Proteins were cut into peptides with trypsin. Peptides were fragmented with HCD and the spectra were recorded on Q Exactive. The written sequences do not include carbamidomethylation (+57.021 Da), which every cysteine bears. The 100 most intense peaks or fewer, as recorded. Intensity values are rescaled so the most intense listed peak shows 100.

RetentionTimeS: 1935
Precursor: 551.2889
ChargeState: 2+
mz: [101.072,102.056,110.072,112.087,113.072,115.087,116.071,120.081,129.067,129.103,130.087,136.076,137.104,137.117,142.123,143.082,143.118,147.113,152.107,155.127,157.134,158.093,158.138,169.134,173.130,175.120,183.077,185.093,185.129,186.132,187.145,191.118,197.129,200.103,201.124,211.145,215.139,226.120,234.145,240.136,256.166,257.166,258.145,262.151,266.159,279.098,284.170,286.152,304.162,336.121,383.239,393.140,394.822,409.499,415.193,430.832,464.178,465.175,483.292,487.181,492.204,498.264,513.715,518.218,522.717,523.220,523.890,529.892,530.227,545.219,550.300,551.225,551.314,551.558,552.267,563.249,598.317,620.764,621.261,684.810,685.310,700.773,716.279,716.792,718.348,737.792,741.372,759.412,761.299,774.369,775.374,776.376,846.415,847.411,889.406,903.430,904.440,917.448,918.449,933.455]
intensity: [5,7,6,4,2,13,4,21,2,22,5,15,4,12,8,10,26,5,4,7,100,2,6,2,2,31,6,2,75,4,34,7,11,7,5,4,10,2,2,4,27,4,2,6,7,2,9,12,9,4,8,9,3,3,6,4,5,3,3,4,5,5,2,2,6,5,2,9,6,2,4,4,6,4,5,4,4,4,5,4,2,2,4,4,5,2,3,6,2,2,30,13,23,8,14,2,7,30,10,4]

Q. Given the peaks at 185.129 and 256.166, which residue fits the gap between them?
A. Measured gap 71.037 versus residue mass 71.037: a match to alanine (A).

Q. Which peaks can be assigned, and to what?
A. 155.13 is y1, 284.17 is y2, 383.24 is y3, 498.26 is y4, 718.35 is y6, 775.37 is y7, 846.42 is y8, 917.45 is y9, 185.13 is b2, 256.17 is b3, 137.12 is y1-H2O, 266.16 is y2-H2O, 415.19 is y8-NH3^2+, 157.13 is a2, 101.07 is int. AG-CO, 115.09 is int. AA-CO, 129.07 is int. AG, 143.08 is int. AA, 200.10 is int. AAG, 279.10 is int. YD, 336.12 is int. GYD, 393.14 is int. GGYD, 102.06 is immonium E, 136.08 is immonium Y, 158.14 is a2 13C, 186.13 is b2 13C, 257.17 is b3 13C, 776.38 is y7 13C, 847.41 is y8 13C, 918.45 is y9 13C

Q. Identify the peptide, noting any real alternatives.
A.
* ALAAGGYDVEK[Label:13C(6)15N(2)] | 99%

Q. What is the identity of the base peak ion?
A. What appears at m/z 157.134 is a2, namely the first 2 residues (AL), charge 1+, minus CO.

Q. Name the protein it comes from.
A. Histone H1.5 (H1-5, P16401, Homo sapiens), residues 68 to 78.

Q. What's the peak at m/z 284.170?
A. The m/z 284.170 peak is y2, meaning the last 2 residues (EK), charge 1+.